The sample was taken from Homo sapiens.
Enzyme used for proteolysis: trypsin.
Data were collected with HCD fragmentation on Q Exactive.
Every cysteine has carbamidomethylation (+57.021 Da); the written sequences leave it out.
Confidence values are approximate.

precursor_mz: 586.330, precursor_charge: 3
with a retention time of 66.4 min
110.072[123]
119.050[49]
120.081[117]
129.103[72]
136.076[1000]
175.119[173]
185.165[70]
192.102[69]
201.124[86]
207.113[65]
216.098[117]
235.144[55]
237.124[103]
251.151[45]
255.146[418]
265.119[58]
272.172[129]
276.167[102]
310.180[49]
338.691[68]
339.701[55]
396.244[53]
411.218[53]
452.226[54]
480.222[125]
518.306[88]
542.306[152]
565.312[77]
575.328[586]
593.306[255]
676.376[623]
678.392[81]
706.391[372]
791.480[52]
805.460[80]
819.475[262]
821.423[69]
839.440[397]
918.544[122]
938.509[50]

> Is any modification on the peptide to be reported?
Modified: yes (a diglycine remnant of ubiquitin on K12).

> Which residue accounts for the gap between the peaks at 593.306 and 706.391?
Measured gap 113.085 versus residue mass 113.084: a match to leucine or isoleucine (L/I).

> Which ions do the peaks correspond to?
175.119,y1
276.167,y2
518.306,y3
575.328,y4
676.376,y5
338.691,y5²⁺
839.440,y6
938.509,y7
480.222,b4
593.306,b5
706.391,b6
819.475,b7
918.544,b8
821.423,y6-H2O
411.218,y6-H2O²⁺
452.226,a4
565.312,a5
678.392,a6
791.480,a7
237.124,internal YT-CO
251.151,internal HL
265.119,internal YT
110.072,Imm-H
136.076,Imm-Y

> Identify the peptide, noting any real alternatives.
LNDHLLLVYTGK(+114.04)TR [confident, 99%]

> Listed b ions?
b4, b5, b6, b7 and b8.

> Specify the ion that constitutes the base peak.
The m/z 136.076 peak is Imm-Y, meaning the immonium ion of tyrosine.